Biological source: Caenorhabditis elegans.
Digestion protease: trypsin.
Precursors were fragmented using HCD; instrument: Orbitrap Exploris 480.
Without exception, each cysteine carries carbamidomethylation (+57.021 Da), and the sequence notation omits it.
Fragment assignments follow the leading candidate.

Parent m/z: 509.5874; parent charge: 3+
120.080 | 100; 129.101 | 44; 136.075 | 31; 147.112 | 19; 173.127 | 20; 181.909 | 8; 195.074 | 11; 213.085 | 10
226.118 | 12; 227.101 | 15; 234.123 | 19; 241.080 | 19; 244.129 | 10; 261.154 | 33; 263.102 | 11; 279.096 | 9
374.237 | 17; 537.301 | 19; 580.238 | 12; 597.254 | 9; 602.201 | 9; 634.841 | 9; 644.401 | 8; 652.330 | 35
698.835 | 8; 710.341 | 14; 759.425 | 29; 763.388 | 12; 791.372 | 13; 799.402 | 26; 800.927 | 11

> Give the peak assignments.
imm(F) 120.080
y_1-H2O 129.101
imm(Y) 136.075
y_1 147.112
b_2-H2O 241.080
y_2-NH3 244.129
y_2 261.154
internal-FD 263.102
internal-DY 279.096
y_3 374.237
y_4 537.301
b_5-H2O 597.254
y_10++ 634.841
y_5 652.330
b_6-H2O 710.341
y_6 799.402

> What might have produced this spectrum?
EENNKLFDYLNK
Conf.: 0.99

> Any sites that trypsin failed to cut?
n = 1; after K5.

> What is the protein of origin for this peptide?
FACT complex subunit SSRP1-A (hmg-4, P41848), residues 411 to 422; the same sequence is also encoded elsewhere (other genes: 1).